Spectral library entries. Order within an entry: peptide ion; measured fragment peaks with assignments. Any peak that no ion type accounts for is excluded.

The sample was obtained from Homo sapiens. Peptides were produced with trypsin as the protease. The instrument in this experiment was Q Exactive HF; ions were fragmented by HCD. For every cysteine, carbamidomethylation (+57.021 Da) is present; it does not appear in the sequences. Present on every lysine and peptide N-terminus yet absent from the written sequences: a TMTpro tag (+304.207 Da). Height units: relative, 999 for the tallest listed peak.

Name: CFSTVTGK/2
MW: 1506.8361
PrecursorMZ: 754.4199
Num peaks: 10
305.21 999 tag ion
451.32 918 y1
465.25 508 b1
508.34 462 y2
609.39 546 y3
612.31 204 b2
800.39 296 b4
809.50 194 y5
896.53 251 y6
899.46 353 b5
P(correct): 90%

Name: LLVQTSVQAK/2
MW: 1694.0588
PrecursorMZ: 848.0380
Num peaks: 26
305.21 358 tag ion
390.30 293 a1
418.30 999 b1
451.32 631 y1
503.39 66 a2
522.36 527 y2
531.38 873 b2
602.46 87 a3
630.45 662 b3
633.39 113 y3-NH3
650.42 455 y3
749.49 185 y4
758.51 357 b4
836.52 266 y5
859.56 182 b5
928.58 118 b6-H2O
937.57 285 y6
946.59 183 b6
1027.65 179 b7-H2O
1045.66 128 b7
1048.60 139 y7-NH3
1065.62 287 y7
1164.69 218 y8
1173.72 211 b8
1244.76 124 b9
1277.78 182 y9
P(correct): 99%

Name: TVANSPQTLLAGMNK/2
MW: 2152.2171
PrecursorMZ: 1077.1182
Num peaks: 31
305.21 368 tag ion
406.26 667 b1
451.32 544 y1
477.34 112 a2
487.32 96 b2-H2O
505.33 582 b2
548.37 95 a3
565.36 464 y2
576.37 528 b3
690.41 650 b4
696.40 218 y3
749.45 227 a5
753.43 909 y4
759.43 141 b5-H2O
777.44 999 b5
824.46 782 y5
937.55 490 y6
1002.56 172 b7
1050.64 206 y7
1068.12 93 prec-H2O^2
1068.61 201 prec-NH3^2
1085.60 93 b8-H2O
1103.60 205 b8
1151.68 157 y8
1198.68 152 b9-H2O
1216.69 290 b9
1329.77 291 b10
1376.79 425 y10
1400.81 156 b11
1463.82 127 y11
1648.90 102 y13
P(correct): 99%